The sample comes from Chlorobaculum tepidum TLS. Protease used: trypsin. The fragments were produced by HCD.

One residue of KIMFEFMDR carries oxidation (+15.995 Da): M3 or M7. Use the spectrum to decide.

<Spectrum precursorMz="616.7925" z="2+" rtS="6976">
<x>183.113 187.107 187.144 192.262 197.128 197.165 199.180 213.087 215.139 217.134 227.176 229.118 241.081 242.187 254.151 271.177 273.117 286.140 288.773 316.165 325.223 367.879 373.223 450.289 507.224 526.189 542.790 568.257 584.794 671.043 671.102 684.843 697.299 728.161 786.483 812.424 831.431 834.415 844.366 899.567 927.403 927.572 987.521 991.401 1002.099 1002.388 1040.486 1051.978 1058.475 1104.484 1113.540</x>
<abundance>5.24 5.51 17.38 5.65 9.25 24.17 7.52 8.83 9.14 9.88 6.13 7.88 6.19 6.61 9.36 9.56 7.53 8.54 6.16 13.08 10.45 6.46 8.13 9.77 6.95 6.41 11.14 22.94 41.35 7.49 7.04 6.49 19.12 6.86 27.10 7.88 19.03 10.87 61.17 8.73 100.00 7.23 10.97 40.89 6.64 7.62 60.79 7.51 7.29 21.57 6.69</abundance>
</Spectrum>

Placement on M3 fits y4 at 568.257, y5 at 697.299 and y6 at 844.366; placement on M7 does not. The answer is M3, corresponding to KIM[+15.9949]FEFMDR.

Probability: 99%
Matched peaks:
b2: 242.187
y2-NH3: 273.117
b3-CH4SO: 325.223
y4: 568.257
precursor-CH4SO++: 584.794
y5: 697.299
y6: 844.366
y7-CH4SO: 927.403
y7: 991.401
y8-CH4SO: 1040.486
b8: 1058.475
y8: 1104.484